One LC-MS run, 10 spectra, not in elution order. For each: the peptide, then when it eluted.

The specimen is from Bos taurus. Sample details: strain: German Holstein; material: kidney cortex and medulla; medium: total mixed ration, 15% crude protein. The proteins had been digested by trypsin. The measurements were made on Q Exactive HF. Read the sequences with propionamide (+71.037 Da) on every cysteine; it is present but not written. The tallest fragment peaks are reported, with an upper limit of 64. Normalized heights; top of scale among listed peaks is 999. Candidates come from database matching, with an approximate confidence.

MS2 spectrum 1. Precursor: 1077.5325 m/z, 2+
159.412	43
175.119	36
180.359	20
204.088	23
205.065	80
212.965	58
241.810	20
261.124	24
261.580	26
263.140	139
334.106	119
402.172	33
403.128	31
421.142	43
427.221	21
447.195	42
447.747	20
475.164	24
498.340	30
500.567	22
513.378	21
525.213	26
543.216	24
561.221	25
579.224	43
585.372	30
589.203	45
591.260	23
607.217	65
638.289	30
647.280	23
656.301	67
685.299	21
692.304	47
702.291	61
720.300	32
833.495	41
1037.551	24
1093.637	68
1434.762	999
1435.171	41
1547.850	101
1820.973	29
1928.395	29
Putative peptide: M[Oxidation]GESWIPEDLFTFSPLLR [99%]
Peak identities:
1434.762 → y(12)
334.106 → b(3)
1547.850 → y(13)
205.065 → b(2)
1093.637 → y(9)
656.301 → b(6)-CH4SO
607.217 → b(5)
702.291 → b(6)-H2O
692.304 → a(6)
589.203 → b(5)-H2O
579.224 → a(5)
421.142 → b(4)
833.495 → y(7)
175.119 → y(1)
720.300 → b(6)
403.128 → b(4)-H2O
498.340 → y(4)
585.372 → y(5)
1820.973 → y(15)
543.216 → b(5)-CH4SO
Elution time: 89.6 minutes

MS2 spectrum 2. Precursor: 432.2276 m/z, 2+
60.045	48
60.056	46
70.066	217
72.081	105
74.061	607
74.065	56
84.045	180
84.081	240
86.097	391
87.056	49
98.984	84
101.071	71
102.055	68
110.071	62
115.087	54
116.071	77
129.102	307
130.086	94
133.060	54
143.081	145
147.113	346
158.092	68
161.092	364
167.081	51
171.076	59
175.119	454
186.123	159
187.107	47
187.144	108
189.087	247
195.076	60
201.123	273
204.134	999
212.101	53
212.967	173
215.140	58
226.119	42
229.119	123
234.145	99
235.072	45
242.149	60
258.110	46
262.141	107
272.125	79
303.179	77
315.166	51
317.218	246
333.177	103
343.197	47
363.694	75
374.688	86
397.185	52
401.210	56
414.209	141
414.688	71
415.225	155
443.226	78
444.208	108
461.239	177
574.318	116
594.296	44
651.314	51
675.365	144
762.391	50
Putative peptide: TSTIQEGK [99%]
Peak identities:
204.134 → y(2)
74.061 → a(1)
86.097 → Imm-L/I
161.092 → a(2)
147.113 → y(1)
129.102 → y(1)-H2O
189.087 → b(2)
84.081 → Imm-K-NH3
84.045 → Imm-E-H2O
461.239 → y(4)
186.123 → y(2)-H2O
675.365 → y(6)
574.318 → y(5)
187.144 → int TI-CO
444.208 → y(4)-NH3
262.141 → a(3)
333.177 → y(3)
130.086 → y(1)-NH3
272.125 → b(3)-H2O
443.226 → y(4)-H2O
101.071 → Imm-Q
102.055 → Imm-E
242.149 → int IQ
171.076 → b(2)-H2O
215.140 → int TI
315.166 → y(3)-H2O
762.391 → y(7)
60.045 → Imm-S
187.107 → y(2)-NH3
343.197 → int TIQ
258.110 → int QE
Elution time: 10.8 minutes

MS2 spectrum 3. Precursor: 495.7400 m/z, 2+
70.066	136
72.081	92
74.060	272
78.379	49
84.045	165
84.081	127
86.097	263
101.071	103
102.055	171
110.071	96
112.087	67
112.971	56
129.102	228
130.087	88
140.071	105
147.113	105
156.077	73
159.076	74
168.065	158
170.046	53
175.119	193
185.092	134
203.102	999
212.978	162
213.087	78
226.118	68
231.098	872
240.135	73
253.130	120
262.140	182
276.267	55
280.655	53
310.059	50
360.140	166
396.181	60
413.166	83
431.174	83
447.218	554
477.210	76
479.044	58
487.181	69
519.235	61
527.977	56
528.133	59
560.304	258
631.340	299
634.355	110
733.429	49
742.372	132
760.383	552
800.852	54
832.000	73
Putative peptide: TEEAIGQDK [99%]
Peak identities:
203.102 → a(2)
231.098 → b(2)
447.218 → y(4)
760.383 → y(7)
631.340 → y(6)
74.060 → a(1)
86.097 → Imm-L/I
560.304 → y(5)
129.102 → y(1)-H2O
262.140 → y(2)
102.055 → Imm-E
360.140 → b(3)
84.045 → Imm-E-H2O
742.372 → y(7)-H2O
84.081 → Imm-K-NH3
147.113 → y(1)
101.071 → Imm-Q
130.087 → y(1)-NH3
413.166 → b(4)-H2O
431.174 → b(4)
213.087 → b(2)-H2O
280.655 → y(5)(2+)
Elution time: 15.3 minutes

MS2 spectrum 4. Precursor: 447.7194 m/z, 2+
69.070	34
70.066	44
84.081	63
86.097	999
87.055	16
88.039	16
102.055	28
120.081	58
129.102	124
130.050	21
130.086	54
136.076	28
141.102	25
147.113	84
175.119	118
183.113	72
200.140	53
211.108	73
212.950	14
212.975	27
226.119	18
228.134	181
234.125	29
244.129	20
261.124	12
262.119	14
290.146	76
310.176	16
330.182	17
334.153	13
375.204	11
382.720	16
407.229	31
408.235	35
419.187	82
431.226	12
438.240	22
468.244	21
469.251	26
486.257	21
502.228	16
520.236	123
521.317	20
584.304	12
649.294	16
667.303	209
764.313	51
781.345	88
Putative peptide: INFTEDR [99%]
Peak identities:
86.097 → Imm-L/I
667.303 → y(5)
228.134 → b(2)
520.236 → y(4)
175.119 → y(1)
781.345 → y(6)
419.187 → y(3)
290.146 → y(2)
211.108 → b(2)-NH3
120.081 → Imm-F
200.140 → a(2)
764.313 → y(6)-NH3
234.125 → int NF-CO
102.055 → Imm-E
88.039 → Imm-D
649.294 → y(5)-H2O
502.228 → y(4)-H2O
87.055 → Imm-N
262.119 → int NF
334.153 → y(5)(2+)
375.204 → b(3)
Elution time: 34.5 minutes

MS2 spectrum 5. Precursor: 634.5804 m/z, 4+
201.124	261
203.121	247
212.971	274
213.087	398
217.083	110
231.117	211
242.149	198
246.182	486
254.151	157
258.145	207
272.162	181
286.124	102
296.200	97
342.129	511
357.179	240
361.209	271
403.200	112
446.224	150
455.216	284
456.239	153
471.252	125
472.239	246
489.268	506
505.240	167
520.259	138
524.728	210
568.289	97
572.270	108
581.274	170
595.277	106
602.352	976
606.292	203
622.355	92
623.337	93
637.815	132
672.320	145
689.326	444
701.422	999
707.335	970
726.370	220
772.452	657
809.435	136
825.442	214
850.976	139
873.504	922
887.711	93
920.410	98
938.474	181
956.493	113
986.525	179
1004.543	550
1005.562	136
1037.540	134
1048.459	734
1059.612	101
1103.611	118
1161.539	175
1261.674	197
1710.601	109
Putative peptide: GGFKDTTPDELLSAVMTAVLQDVK [99%]
Peak identities:
701.422 → y(6)
602.352 → y(5)
707.335 → b(7)
873.504 → y(8)
1048.459 → b(10)
772.452 → y(7)
1004.543 → y(9)
342.129 → int PDE
489.268 → y(4)
246.182 → y(2)
689.326 → b(7)-H2O
213.087 → int PD
455.216 → int PDEL
361.209 → y(3)
201.124 → int LS
203.121 → int VM-CO
472.239 → y(4)-NH3
357.179 → int LQD
231.117 → int VM
524.728 → b(10)(2+)
258.145 → int SAV
606.292 → b(6)
242.149 → int LQ
1261.674 → y(12)
272.162 → int LSA
986.525 → y(9)-H2O
1161.539 → b(11)
581.274 → b(11)(2+)
505.240 → b(5)
254.151 → int LSA-H2O
446.224 → int KDTT
672.320 → b(13)-H2O(2+)
637.815 → b(12)(2+)
471.252 → y(4)-H2O
1103.611 → y(10)
956.493 → y(18)-H2O(2+)
403.200 → int AVMT
217.083 → int DT
572.270 → b(11)-H2O(2+)
Elution time: 91.1 minutes

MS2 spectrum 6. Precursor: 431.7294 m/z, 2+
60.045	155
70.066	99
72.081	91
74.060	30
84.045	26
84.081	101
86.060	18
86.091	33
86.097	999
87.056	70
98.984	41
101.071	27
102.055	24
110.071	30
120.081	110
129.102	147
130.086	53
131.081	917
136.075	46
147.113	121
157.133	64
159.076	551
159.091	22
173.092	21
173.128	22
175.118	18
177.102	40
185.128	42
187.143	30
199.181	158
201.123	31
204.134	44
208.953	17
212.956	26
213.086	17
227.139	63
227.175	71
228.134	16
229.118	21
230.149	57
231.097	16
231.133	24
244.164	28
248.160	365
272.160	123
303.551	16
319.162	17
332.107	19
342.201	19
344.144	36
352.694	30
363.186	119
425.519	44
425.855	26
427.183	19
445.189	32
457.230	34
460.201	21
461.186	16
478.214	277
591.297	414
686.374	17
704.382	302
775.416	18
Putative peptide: SALLDDTK [99%]
Peak identities:
86.097 → Imm-L/I
131.081 → a(2)
159.076 → b(2)
591.297 → y(5)
248.160 → y(2)
704.382 → y(6)
478.214 → y(4)
199.181 → int LL-CO
60.045 → a(1)
129.102 → y(1)-H2O
272.160 → b(3)
147.113 → y(1)
363.186 → y(3)
84.081 → Imm-K-NH3
227.175 → int LL
157.133 → int AL-CO
230.149 → y(2)-H2O
130.086 → y(1)-NH3
185.128 → int AL
344.144 → int LDD
457.230 → int LLDD
445.189 → int LDDT
201.123 → int LD-CO
352.694 → y(6)(2+)
74.060 → Imm-T
244.164 → a(3)
231.133 → y(2)-NH3
460.201 → y(4)-H2O
229.118 → int LD
342.201 → int LLD
332.107 → int DDT
775.416 → y(7)
686.374 → y(6)-H2O
461.186 → y(4)-NH3
231.097 → y(4)-NH3(2+)
Elution time: 31.8 minutes

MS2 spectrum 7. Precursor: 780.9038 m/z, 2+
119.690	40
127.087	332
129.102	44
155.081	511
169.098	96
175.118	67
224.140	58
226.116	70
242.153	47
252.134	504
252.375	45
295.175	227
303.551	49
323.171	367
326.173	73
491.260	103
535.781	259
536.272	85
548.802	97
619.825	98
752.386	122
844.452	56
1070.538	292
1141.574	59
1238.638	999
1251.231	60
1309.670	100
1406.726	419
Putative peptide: GPPAPAPEVEELAQR [99%]
Peak identities:
1238.638 → y(11)
155.081 → b(2)
252.134 → b(3)
1406.726 → y(13)
323.171 → b(4)
127.087 → a(2)
1070.538 → y(9)
535.781 → y(9)(2+)
295.175 → a(4)
752.386 → y(14)(2+)
491.260 → b(6)
1309.670 → y(12)
619.825 → y(11)(2+)
169.098 → int PA
175.118 → y(1)
1141.574 → y(10)
224.140 → a(3)
844.452 → y(7)
Elution time: 55.6 minutes

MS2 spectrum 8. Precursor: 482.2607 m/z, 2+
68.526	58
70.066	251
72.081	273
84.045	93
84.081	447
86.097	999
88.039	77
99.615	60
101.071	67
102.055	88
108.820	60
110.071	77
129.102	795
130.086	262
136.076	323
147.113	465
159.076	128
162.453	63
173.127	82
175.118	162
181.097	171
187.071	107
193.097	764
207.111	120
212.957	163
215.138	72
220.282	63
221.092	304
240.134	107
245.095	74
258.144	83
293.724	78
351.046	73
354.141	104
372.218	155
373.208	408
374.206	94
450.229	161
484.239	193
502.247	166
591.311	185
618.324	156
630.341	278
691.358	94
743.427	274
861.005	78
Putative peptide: GYLKEPEK [99%]
Peak identities:
86.097 → Imm-L/I
129.102 → y(1)-H2O
193.097 → a(2)
147.113 → y(1)
84.081 → Imm-K-NH3
373.208 → y(3)
136.076 → Imm-Y
221.092 → b(2)
630.341 → y(5)
743.427 → y(6)
130.086 → y(1)-NH3
70.066 → Imm-P
484.239 → y(4)-H2O
591.311 → b(5)
502.247 → y(4)
372.218 → y(6)(2+)
84.045 → Imm-E-H2O
102.055 → Imm-E
258.144 → y(2)-H2O
Elution time: 23.3 minutes

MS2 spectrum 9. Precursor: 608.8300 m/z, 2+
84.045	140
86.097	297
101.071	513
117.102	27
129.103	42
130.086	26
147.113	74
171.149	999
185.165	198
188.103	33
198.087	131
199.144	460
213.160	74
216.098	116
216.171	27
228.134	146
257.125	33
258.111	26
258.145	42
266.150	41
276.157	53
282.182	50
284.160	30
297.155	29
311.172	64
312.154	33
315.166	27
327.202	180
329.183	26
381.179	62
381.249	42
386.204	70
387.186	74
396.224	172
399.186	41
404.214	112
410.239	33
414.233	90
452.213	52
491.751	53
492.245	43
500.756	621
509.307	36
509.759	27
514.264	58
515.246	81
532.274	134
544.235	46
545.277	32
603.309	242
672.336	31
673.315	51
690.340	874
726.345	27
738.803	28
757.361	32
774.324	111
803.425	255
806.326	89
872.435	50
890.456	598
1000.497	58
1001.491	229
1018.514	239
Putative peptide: VVQSISAQQEK [99%]
Peak identities:
171.149 → a(2)
690.340 → y(6)
500.756 → y(9)-H2O(2+)
890.456 → y(8)
101.071 → Imm-Q
199.144 → b(2)
86.097 → Imm-L/I
803.425 → y(7)
603.309 → y(5)
1018.514 → y(9)
1001.491 → y(9)-NH3
327.202 → b(3)
396.224 → b(4)-H2O
228.134 → int VQ
84.045 → Imm-E-H2O
532.274 → y(4)
198.087 → int QS-H2O
216.098 → int QS
404.214 → y(3)
414.233 → b(4)
515.246 → y(4)-NH3
387.186 → y(3)-NH3
147.113 → y(1)
386.204 → y(3)-H2O
311.172 → int QSI-H2O
1000.497 → y(9)-H2O
514.264 → y(4)-H2O
276.157 → y(2)
673.315 → y(6)-NH3
258.145 → y(2)-H2O
129.103 → y(1)-H2O
509.307 → b(5)-H2O
257.125 → int QQ
188.103 → int QS-CO
672.336 → y(6)-H2O
297.155 → int VQS-H2O
315.166 → int VQS
509.759 → y(9)(2+)
329.183 → int QSI
258.111 → int QE
130.086 → y(1)-NH3
Elution time: 22.3 minutes

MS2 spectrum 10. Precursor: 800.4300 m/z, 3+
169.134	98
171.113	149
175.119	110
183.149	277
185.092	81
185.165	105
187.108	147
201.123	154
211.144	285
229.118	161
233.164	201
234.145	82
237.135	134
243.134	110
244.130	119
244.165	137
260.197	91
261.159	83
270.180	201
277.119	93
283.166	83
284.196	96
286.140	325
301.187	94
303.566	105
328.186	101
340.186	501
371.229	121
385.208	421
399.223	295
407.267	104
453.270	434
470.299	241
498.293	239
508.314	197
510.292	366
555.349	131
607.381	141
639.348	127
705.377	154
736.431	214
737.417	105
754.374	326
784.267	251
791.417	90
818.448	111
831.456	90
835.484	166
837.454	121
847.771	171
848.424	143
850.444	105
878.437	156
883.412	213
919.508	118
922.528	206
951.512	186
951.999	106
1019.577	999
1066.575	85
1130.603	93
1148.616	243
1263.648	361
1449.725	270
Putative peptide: VDLGIPLELWDEPSVEVTFLK [99%]
Peak identities:
1019.577 → y(9)
340.186 → int PLE
453.270 → int IPLE
385.208 → b(4)
510.292 → y(9)(2+)
1263.648 → y(11)
754.374 → int PLELWD
286.140 → int DLG
399.223 → int DLGI
1449.725 → y(12)
1148.616 → y(10)
470.299 → a(5)
498.293 → b(5)
736.431 → y(6)
922.528 → y(8)
508.314 → y(4)
187.108 → a(2)
607.381 → y(5)
639.348 → int PLELW
407.267 → y(3)
328.186 → b(3)
284.196 → int LGI
1130.603 → y(10)-H2O
260.197 → y(2)
Elution time: 88.8 minutes